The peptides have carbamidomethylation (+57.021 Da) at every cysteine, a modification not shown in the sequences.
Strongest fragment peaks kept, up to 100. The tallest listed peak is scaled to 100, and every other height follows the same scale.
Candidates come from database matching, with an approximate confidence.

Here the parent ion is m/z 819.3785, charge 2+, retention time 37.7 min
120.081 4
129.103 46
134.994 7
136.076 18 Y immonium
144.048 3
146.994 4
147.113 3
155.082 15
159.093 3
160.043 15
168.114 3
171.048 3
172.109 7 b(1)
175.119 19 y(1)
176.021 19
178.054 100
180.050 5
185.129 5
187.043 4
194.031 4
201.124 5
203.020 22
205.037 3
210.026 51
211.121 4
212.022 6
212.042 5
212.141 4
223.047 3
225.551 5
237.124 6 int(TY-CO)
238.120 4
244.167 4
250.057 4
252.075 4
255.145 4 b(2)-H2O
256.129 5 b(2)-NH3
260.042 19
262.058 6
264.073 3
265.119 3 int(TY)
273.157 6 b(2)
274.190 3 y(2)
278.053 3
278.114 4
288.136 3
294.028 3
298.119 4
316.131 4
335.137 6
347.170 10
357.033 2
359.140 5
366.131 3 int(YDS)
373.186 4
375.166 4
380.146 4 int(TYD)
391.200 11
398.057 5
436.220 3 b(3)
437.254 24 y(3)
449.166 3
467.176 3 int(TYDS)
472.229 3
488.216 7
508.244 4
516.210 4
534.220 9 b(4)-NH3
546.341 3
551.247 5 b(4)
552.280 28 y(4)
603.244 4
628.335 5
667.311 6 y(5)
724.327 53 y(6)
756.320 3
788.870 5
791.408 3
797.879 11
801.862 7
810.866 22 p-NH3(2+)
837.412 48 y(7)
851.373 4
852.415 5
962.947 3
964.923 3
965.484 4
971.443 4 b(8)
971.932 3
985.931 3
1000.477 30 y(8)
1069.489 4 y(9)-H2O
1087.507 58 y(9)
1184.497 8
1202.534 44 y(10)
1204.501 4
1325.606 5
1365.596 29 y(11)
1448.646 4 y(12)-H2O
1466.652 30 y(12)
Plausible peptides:
#1 [Carbamyl]-KTYDSYLGDDYVR: medium
#2 K[Carbamyl]TYDSYLGDDYVR: very low
The peaks do not settle the modification site.
From protein: Serotransferrin (TF, Q29443)
Protein positions: 670-682
Organism: Bos taurus
Neutral mass: 1636.742 Da

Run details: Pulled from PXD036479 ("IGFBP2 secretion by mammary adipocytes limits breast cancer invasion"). The sample under study is from Homo sapiens. Sample details: material: conditioned medium; extract: GFP-trap immunoprecipitation after DTBP cross-linking. Proteolytic enzyme: trypsin. How were the spectra acquired? On Q Exactive HF, using HCD.